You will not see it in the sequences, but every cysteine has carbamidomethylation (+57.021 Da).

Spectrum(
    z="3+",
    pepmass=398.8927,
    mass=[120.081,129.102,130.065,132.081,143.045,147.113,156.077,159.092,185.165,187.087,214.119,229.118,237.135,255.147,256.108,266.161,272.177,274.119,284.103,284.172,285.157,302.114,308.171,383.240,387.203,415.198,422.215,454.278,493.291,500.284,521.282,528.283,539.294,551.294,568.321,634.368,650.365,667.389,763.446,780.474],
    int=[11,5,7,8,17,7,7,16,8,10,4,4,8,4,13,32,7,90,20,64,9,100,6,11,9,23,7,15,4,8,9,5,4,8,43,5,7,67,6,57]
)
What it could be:
* IN[Deamidated]WIVNAVHK [95%]
Modified residues: deamidation on N2
Precursor mass error: +0.5 ppm
Matched intensity: 82%
Cleavages seen: 8 of 9
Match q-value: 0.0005
Residues the ladder does not order: I1-N2
Peaks accounted for: y1-H2O at 129.10; y1 at 147.11; imm(W) at 159.09; internal VN at 214.12; b2 at 229.12; internal VH at 237.14; y2-H2O at 266.16; internal N[Deamidated]W-CO at 274.12; y2 at 284.17; internal VNA at 285.16; internal N[Deamidated]W at 302.11; internal AVH at 308.17; y3 at 383.24; a3 at 387.20; b3 at 415.20; internal NAVH at 422.22; y4 at 454.28; a4 at 500.28; b4 at 528.28; y5-NH3 at 551.29; y5 at 568.32; y6-NH3 at 650.37; y6 at 667.39; y7-NH3 at 763.45; y7 at 780.47

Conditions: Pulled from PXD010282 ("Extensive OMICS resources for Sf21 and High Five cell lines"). The study covers Spodoptera frugiperda and Trichoplusia ni. Recorded for this sample: strain: High Five; material: cells; extract: tryptic peptides, high pH reversed-phase prefractionated; method: MaxQuant Andromeda peak list, HCD FTMS. Protein cleavage by trypsin. Fragment m/z values are singly charged equivalents where a charge could be assigned, and as recorded otherwise.